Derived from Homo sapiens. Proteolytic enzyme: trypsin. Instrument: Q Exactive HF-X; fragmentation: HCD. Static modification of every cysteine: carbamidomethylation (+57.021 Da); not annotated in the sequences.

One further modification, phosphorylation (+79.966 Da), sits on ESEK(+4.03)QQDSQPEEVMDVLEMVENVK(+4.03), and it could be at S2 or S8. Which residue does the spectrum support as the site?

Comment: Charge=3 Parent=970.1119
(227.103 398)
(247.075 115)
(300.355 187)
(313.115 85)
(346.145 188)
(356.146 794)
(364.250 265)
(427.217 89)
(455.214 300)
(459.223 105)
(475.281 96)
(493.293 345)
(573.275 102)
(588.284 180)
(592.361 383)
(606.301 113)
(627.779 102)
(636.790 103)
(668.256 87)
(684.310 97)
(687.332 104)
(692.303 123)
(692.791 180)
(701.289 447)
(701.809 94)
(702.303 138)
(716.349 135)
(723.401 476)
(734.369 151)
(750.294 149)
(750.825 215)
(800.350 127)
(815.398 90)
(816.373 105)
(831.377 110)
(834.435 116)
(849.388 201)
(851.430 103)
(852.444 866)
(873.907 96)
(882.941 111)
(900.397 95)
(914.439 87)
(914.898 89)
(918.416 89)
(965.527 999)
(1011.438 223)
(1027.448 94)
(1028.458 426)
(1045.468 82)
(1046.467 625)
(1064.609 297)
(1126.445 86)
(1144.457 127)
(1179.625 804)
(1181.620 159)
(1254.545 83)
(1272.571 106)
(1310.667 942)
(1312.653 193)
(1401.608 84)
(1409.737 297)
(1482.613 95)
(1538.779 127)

S8 is the site: ESEK(+4.03)QQDS(+79.97)QPEEVMDVLEMVENVK(+4.03). Checked against b5 at 606.301, b6 at 734.369 and b7 at 849.388: S8 fits, no fit for S2.

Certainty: 98%
Labelled peaks:
364.250 y3
493.293 y4
592.361 y5
723.401 y6
852.444 y7
965.527 y8
1179.625 y10
1310.667 y11
1409.737 y12
1538.779 y13
882.941 y15²⁺
606.301 b5
734.369 b6
849.388 b7
1144.457 b9
750.294 b12²⁺
475.281 y4-H2O
834.435 y7-H2O
716.349 b6-H2O
831.377 b7-H2O
918.416 b8-H3PO4
1046.467 b9-H3PO4
1126.445 b9-H2O
1272.571 b11-H3PO4
636.790 b11-H3PO4²⁺
1401.608 b12-H3PO4
227.103 PE internal
247.075 MD internal
346.145 VMD internal
356.146 PEE internal
455.214 PEEV internal